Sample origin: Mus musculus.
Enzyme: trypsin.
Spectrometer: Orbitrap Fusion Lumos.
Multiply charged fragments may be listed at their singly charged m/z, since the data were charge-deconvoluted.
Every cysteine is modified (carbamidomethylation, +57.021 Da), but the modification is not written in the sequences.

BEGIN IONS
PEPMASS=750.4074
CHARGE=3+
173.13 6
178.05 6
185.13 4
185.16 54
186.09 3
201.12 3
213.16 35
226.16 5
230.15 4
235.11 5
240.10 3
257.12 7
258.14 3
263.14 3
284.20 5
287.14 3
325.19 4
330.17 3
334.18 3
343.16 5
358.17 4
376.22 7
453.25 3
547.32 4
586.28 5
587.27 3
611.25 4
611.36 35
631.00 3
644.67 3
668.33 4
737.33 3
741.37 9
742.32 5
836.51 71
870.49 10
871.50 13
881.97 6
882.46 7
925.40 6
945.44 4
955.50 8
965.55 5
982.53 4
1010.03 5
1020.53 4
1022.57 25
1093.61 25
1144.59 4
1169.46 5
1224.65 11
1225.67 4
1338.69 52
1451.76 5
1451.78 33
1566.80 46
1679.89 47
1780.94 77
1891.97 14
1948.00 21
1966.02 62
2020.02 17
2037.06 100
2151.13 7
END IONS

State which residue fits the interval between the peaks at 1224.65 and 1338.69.
Subtraction gives 114.04, which matches the residue mass of asparagine (N) (114.04).

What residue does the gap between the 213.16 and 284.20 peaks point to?
The gap equals 71.04 and corresponds to alanine (A), which has a residue mass of 71.04.

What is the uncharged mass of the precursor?
2248.200 Da; that is (m/z − 1.00728) times 3.

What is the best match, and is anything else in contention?
#1 VLAGQTLDINMAGEPKPNRPK: 0.99

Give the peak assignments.
185.13 int LA, 185.16 a2, 186.09 int GQ, 213.16 b2, 226.16 y2-18, 257.12 int AGQ, 284.20 b3, 287.14 int GQT, 330.17 int TLD, 343.16 int DIN, 358.17 int AGQT, 611.36 y5, 836.51 y7, 881.97 y16-18(2+), 882.46 y16-17(2+), 965.55 y8, 1010.03 y19-18(2+), 1022.57 y9, 1093.61 y10, 1224.65 y11, 1338.69 y12, 1451.78 y13, 1566.80 y14, 1679.89 y15, 1780.94 y16, 1891.97 y17-17, 1948.00 y18-18, 1966.02 y18, 2020.02 y19-17, 2037.06 y19